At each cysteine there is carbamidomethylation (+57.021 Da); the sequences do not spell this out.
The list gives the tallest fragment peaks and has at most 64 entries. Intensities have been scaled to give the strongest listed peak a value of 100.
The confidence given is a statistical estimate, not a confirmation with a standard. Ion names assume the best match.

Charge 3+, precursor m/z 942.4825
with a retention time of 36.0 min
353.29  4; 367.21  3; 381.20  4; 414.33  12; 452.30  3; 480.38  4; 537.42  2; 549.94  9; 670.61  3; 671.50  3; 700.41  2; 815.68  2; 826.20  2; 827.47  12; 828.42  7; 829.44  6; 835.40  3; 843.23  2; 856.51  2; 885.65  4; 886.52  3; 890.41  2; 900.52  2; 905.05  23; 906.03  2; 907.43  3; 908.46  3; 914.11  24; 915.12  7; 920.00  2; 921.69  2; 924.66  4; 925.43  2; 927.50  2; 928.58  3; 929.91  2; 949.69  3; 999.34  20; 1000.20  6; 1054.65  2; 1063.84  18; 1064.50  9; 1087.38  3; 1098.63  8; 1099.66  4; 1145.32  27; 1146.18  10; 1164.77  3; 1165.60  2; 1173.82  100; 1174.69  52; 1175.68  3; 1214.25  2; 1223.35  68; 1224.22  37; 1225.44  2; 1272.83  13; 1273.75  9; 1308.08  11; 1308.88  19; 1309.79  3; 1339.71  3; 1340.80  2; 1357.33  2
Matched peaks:
- y23(2+), 1173.82
- y24(2+), 1223.35
- y22(2+), 1145.32
- y18(2+), 914.11
- y18-H2O(2+) or y27(3+), 905.05
- y20(2+), 999.34
- y21(2+), 1063.84
- y25(2+), 1272.83
- y7, 827.47
- y7(2+), 414.33
- y26(2+), 1308.08
- y10(2+), 549.94
- y10, 1098.63
- y7 isotope, 828.42
- b4, 381.20
- y17(2+), 885.65
- y10 isotope, 1099.66
- a4, 353.29
- b5, 480.38
- b9, 928.58
- y19(2+), 949.69
- a5, 452.30
- b7, 700.41
- b6, 537.42
- a9, 900.52
Top candidate: LPAVVGYEVAGTVEAVGDGVDPNRVGER 0.90
PTMs: none
Calculated monoisotopic mass: 2824.4355 Da
Mass error: -3.5 ppm
Explained intensity: 63%
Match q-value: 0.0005
Order not shown by the fragments: L1-P2, T12-D18, G19-D21, P22-R28

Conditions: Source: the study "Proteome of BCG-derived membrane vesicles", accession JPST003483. The specimen is from Mycobacterium tuberculosis variant bovis BCG. Conditions of this sample: strain: BCG; material: membrane vesicles; extract: SDS-PAGE in-gel tryptic digest. Proteolysis: trypsin. Instrument of acquisition: LTQ Orbitrap Velos Pro. Fragment tolerance: 0.5 m/z.